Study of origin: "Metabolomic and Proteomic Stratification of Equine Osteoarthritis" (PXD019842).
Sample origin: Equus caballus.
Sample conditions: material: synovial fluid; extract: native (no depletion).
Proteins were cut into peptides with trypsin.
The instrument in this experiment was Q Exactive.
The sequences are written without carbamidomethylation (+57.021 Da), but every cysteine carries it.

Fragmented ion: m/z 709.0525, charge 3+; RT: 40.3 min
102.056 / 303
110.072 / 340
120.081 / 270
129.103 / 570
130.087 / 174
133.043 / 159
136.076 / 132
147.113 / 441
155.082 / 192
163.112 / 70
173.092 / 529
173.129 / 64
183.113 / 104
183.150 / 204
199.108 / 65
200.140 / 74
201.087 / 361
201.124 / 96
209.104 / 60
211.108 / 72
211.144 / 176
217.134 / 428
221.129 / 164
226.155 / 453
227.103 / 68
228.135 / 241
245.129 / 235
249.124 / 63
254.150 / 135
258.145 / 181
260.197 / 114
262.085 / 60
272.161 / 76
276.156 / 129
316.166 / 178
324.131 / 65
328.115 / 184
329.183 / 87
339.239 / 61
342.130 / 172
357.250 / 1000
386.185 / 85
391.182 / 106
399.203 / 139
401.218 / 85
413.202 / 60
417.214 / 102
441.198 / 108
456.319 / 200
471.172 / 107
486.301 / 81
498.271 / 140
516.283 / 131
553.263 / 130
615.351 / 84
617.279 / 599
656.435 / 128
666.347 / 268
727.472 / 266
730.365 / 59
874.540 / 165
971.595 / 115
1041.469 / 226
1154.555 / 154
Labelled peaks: y1 at 147.113, y2 at 260.197, y3 at 357.250, y4 at 456.319, y6 at 656.435, y7 at 727.472, y8 at 874.540, y9 at 971.595, y9 2+ at 486.301, b2 at 228.135, b3 at 329.183, b9 at 1041.469, b10 at 1154.555, y1-H2O at 129.103, y1-NH3 at 130.087, y3-H2O at 339.239, b2-NH3 at 211.108, a2 at 200.140, ATV-H2O internal at 254.150, ATV internal at 272.161, PFA internal at 316.166, PDD internal at 328.115, CPK internal at 386.185, PFAT internal at 417.214, PDDL internal at 441.198, PFATV internal at 516.283, PKPDD internal at 553.263, PFATVV internal at 615.351, PKPDDL internal at 666.347, imm F at 120.081, imm C(cam) at 133.043
Proposed peptide: INTCPKPDDLPFATVVPLK
Match confidence: 0.99
Other candidates: none close
Modifications: only the fixed ones
Chemical formula: C97H157N23O28S
Precursor mass error: +3.2 ppm
Bonds covered: 11 of 18
Measured neutral mass: 2124.136 Da
Termini: one end was not made by the enzyme